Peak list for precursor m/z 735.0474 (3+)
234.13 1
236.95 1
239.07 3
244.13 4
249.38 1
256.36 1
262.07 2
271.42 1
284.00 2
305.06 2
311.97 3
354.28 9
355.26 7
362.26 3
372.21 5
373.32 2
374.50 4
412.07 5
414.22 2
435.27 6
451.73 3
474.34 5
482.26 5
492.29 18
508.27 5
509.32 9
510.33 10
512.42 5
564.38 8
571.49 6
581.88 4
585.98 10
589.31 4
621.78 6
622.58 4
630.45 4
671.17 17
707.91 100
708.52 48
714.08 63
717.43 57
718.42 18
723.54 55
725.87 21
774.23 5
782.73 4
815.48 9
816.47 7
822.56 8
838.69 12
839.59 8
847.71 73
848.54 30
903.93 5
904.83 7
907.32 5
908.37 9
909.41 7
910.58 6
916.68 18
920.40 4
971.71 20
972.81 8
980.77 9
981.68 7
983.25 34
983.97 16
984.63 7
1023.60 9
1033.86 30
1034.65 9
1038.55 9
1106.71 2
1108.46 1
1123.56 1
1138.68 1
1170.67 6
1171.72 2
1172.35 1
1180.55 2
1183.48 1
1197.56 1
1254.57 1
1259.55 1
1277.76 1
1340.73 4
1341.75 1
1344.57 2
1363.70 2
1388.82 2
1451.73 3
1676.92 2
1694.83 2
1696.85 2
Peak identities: y2 +PK at 244.13; y3 +Q at 372.21; y4 +H at 509.32; y5 2+ +L at 311.97; y7 +SL at 822.56; y7 2+ at 412.07; y9 +NS at 1023.60; y9 2+ at 512.42; y10 +M(+15.99) at 1170.67; y10 2+ at 585.98; y12 +GL at 1340.73; y12 2+ at 671.17; y16 2+ at 847.71; y17 2+ +I at 903.93; y19 2+ +GT at 983.25; y20 2+ +T at 1033.86; b2 +HT at 239.07; b5 +GTI at 510.33; b10 at 920.40; b18 2+ at 916.68; b19 2+ +Q at 980.77; y3-H2O at 354.28; y16-H2O 2+ at 838.69; b6-H2O at 589.31; b10-H2O 2+ at 451.73; b12-H2O 2+ at 581.88; b19-H2O 2+ at 971.71; b5-H2O or y4-NH3 at 492.29; y6-H2O or b8-H2O at 717.43; b15-H2O 2+ or y13-H2O 2+ at 725.87; y10 isotope at 1171.72; y12 isotope at 1341.75
Sequence: HTGTIPGAQGLM(+15.99)NSSLLHQPK (99%)
Modifications: oxidation on M12
Elemental formula: C94H155N29O30S
Theoretical neutral mass: 2202.1215 Da
Intensity explained: 44%
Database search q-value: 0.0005
Source protein: Ataxin-7 (ATXN7, O15265)
Position in protein: 869-889
Organism: Homo sapiens

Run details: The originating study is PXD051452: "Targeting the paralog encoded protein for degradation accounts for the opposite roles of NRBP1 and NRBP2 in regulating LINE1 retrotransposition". The sample comes from Homo sapiens. The sample: strain: MCF-7; material: cells; extract: immunoprecipitate, in-gel trypsin digest. Protein digestion was performed with trypsin. Fragment masses are of low resolution, good to about 0.5 m/z.